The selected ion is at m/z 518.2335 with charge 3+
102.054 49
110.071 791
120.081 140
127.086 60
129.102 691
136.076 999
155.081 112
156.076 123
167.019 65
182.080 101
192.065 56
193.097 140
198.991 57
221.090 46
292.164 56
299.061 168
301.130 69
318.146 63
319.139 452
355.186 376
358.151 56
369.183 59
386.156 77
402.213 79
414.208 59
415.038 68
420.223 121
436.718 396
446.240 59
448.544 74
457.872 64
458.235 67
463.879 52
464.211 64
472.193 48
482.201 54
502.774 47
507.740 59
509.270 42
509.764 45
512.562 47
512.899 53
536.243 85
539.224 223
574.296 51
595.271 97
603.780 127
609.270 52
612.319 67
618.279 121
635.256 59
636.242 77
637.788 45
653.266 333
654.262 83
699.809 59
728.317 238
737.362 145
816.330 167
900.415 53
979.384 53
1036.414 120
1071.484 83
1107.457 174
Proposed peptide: PGYKAGYYNGYHY
Assignment confidence: 99%
Precursor mass error: +0.3 ppm; Cleavages seen: 12 of 12; Protein: Prisilkin-39-like (LOC103518540, A0A1S3DIT0); Location: 155-167; Measured neutral mass: 1551.679 Da; Residues whose order the peaks leave open: none
Peaks accounted for: {"imm. H": 110.071, "a2": 127.086, "imm. Y": 136.076, "b2": 155.081, "y1": 182.080, "int GY-28": 193.097, "int GY": 221.090, "int YK": 292.164, "y2-18": 301.130, "b3": 318.146, "y2": 319.139, "int GYH": 358.151, "b7^2": 369.183, "int GYKA": 420.223, "b4": 446.240, "int NGYH": 472.193, "y3": 482.201, "b9^2": 507.740, "p-17^3": 512.562, "p-17^3 isotope": 512.899, "b10^2": 536.243, "y4": 539.224, "b6": 574.296, "b11-17^2": 609.270, "y10^2": 618.279, "y5-17": 636.242, "y5": 653.266, "y11^2": 699.809, "y12^2": 728.317, "b7": 737.362, "y6": 816.330, "b8": 900.415, "y7": 979.384, "y8": 1036.414, "b10": 1071.484, "y9": 1107.457}

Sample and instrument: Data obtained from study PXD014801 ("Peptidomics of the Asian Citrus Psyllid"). The material is from Diaphorina citri. Sample preparation did not include digestion with a protease. Data were collected on Orbitrap Fusion Lumos.